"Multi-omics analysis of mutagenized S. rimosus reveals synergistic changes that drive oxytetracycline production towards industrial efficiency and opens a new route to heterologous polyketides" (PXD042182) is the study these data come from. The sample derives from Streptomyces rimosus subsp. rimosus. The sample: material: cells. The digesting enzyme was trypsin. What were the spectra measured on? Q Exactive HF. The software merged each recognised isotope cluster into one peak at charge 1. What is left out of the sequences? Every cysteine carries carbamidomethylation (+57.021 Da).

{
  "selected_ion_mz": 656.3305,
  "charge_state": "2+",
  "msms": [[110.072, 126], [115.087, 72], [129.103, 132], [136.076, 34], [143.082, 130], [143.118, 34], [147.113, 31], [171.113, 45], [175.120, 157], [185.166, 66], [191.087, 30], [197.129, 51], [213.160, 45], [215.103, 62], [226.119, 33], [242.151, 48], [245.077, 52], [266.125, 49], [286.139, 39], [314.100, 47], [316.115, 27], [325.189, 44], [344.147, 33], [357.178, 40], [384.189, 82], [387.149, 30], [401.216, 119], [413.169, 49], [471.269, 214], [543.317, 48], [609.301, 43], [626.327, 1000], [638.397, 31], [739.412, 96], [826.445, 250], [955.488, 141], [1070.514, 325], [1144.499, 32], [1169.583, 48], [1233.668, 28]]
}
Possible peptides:
1) AAVDESIPQPER, near certain
Precursor error: -0.2 ppm
Matched intensity: 72%
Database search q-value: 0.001
Source protein: Elongation factor Tu (tuf2, A0ABY3Z539)
Organism: Streptomyces rimosus
Measured neutral mass: 1310.646 Da
Cleavage: one end was not made by the enzyme
Order not shown by the fragments: P8-Q9, P10-E11
Marked peaks: 115.087 = a2, 143.082 = b2, 143.118 = internal AV-CO, 171.113 = internal AV, 175.120 = y1, 215.103 = internal VD, 226.119 = internal PQ, 242.151 = b3, 245.077 = internal DE, 286.139 = internal AVD, 344.147 = internal VDE, 357.178 = b4, 384.189 = y3-NH3, 401.216 = y3, 609.301 = y5-NH3, 626.327 = y5, 739.412 = y6, 826.445 = y7, 955.488 = y8, 1070.514 = y9, 1169.583 = y10